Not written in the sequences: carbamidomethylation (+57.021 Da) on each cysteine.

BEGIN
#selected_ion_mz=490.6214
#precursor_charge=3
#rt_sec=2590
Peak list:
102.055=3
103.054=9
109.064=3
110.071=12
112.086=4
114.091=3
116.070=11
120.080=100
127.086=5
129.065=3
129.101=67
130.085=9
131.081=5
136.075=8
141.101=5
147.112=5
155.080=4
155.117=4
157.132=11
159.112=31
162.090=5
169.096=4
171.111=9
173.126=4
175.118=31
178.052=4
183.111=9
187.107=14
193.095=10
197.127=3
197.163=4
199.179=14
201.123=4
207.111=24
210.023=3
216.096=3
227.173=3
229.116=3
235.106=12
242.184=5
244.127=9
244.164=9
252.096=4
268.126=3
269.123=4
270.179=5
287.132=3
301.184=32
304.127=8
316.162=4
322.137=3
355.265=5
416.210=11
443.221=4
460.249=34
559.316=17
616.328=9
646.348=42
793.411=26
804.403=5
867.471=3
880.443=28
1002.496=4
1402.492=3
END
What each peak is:
| m/z | ion |
|---|---|
| 147.11 | y1 |
| 244.16 | y2 |
| 301.18 | y3 |
| 416.21 | y4 |
| 616.33 | y6 |
| 804.40 | y8 |
| 1002.50 | y10 |
| 227.17 | b2 |
| 355.27 | b3 |
| 129.10 | y1-H2O |
| 130.09 | y1-NH3 |
| 199.18 | a2 |
Best hit: ILKLPTSTTVDGPK (confidence 0.90)
Chemical formula: C66H116N16O21
Theoretical neutral mass: 1468.8501 Da
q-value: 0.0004
From protein: UPF0182 protein SCO5204 (SCO5204, Q9FCI4)
Location: 783-796
Organism: Streptomyces coelicolor
Observed mass: 1468.842 Da
Residues the ladder does not order: P5-T6, S7-T8, T9-V10

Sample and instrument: Sample species: Streptomyces coelicolor A3(2). Sample details: strain: A3(2); material: 70S ribosome fraction; genotype: wblC deletion mutant; treatment: tetracycline; dose: 0.25 µg/ml; time: 2 h. Proteins were cut into peptides with trypsin. Run on Q Exactive, fragmented with HCD.